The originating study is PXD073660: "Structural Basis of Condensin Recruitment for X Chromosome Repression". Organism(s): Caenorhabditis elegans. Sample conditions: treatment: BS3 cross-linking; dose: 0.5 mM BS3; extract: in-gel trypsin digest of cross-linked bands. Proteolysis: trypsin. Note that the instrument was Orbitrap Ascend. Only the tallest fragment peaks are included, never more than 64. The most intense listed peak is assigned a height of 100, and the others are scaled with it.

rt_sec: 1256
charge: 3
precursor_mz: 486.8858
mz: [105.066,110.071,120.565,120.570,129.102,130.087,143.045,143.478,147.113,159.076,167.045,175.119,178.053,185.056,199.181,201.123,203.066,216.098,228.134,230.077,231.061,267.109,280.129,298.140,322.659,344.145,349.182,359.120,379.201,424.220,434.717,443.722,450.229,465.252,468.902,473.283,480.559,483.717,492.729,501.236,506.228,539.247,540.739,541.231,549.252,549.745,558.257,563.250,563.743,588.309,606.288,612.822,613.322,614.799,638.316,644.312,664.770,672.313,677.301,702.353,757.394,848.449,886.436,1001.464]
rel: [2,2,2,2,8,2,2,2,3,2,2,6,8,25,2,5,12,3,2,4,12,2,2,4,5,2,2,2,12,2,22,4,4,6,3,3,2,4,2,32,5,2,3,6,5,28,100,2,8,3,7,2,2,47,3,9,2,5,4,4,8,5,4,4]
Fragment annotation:
- 175.119: y1
- 349.182: y3
- 450.229: y4
- 644.312: y5
- 322.659: y5 2+
- 757.394: y6
- 379.201: y6 2+
- 886.436: y7
- 443.722: y7 2+
- 1001.464: y8
- 501.236: y8 2+
- 558.257: y9 2+
- 614.799: y10 2+
- 672.313: y11 2+
- 231.061: b2
- 344.145: b3
- 434.717: y7-H2O 2+
- 549.252: y9-H2O 2+
- 549.745: y9-NH3 2+
- 606.288: y10-NH3 2+
- 203.066: a2
- 228.134: IN internal
- 230.077: ND internal
- 359.120: NDE internal
- 110.071: imm(H)
Top hit: DDINDEIH(+57.02)TSSR (prob. 90%)
Modified residues: carbamidomethylation on H8
Formula: C57H91N19O26
Theoretical neutral mass: 1457.6383 Da
Precursor mass error: -1.8 ppm
Bond coverage: 10 of 11
Source protein: Condensin complex subunit capg-1 (capg-1, G5EFJ4)
Position in protein: 98-109
Taxon: Caenorhabditis elegans